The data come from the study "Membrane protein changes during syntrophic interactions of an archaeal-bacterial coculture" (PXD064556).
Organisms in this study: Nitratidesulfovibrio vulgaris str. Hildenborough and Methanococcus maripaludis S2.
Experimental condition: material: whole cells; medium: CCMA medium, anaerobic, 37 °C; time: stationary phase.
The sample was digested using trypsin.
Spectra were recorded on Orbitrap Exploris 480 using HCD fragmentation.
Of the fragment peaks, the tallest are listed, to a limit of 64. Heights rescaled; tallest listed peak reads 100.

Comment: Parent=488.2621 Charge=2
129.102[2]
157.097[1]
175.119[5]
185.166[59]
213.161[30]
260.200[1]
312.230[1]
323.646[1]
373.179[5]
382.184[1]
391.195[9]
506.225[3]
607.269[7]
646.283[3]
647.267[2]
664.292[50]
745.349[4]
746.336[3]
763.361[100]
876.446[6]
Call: VIVGTDSER (prob. 99%)
Calculated monoisotopic mass: 974.5033 Da
Precursor mass error: +6.5 ppm
Matched intensity: 98%
Bonds covered: 7 of 8
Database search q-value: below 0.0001
Protein: UDP-glucose 6-dehydrogenase (ugd, Q72AT3)
Precursor neutral mass: 974.510 Da
Order not shown by the fragments: S7-E8
Annotation: [(129.102, "internal-VG-28"), (157.097, "internal-VG"), (175.119, "y(1)"), (185.166, "a(2)"), (213.161, "b(2)"), (312.230, "b(3)"), (323.646, "y(6)-18(2+)"), (382.184, "y(7)(2+)"), (391.195, "y(3)"), (506.225, "y(4)"), (607.269, "y(5)"), (646.283, "y(6)-18"), (647.267, "y(6)-17"), (664.292, "y(6)"), (745.349, "y(7)-18"), (746.336, "y(7)-17"), (763.361, "y(7)"), (876.446, "y(8)")]